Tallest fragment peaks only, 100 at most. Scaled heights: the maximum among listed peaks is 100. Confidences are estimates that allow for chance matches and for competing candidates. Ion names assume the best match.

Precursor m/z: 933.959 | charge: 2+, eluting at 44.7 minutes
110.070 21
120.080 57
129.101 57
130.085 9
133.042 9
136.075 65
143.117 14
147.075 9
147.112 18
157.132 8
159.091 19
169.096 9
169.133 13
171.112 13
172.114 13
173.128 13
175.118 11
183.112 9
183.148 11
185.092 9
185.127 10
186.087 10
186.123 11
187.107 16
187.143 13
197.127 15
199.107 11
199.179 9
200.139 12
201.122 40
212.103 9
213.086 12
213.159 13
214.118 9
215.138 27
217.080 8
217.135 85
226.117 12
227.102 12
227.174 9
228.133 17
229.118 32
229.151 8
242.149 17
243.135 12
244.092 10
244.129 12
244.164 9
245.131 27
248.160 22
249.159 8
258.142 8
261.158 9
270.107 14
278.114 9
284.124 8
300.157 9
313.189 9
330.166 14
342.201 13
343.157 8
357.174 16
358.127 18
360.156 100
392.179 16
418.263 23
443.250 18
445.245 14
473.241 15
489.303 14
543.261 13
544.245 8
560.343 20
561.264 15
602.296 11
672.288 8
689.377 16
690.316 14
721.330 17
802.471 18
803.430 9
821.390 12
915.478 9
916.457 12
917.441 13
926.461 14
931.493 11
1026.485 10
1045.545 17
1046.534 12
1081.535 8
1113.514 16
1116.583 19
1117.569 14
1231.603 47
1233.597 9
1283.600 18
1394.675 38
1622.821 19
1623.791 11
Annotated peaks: 147.112 y1, 248.160 y2, 418.263 y4, 489.303 y5, 560.343 y6, 689.377 y7, 802.471 y8, 931.493 y9, 1045.545 y10, 1116.583 y11, 1231.603 y12, 1394.675 y13, 245.131 b2, 360.156 b3, 473.241 b4, 129.101 y1-18, 130.085 y1-17, 217.135 a2, 445.245 a4, 242.149 internal AGI, 342.201 internal IDL, 357.174 internal NEI, 392.179 internal DLY, 136.075 Y immonium
Call: MIDLYDANEIEAAGITK
ID confidence: 0.99
Chemical formula: C81H131N19O29S | Calculated mass: 1865.9081 Da | Intensity explained: 41% | Cleavages seen: 14 of 16 | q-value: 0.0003 | Precursor neutral mass: 1865.903 Da

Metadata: Recorded for this sample: organism: human gut metagenome; material: feces (ex vivo cultured gut microbiota). Protease: trypsin. Acquired on Orbitrap Exploris 480 with HCD.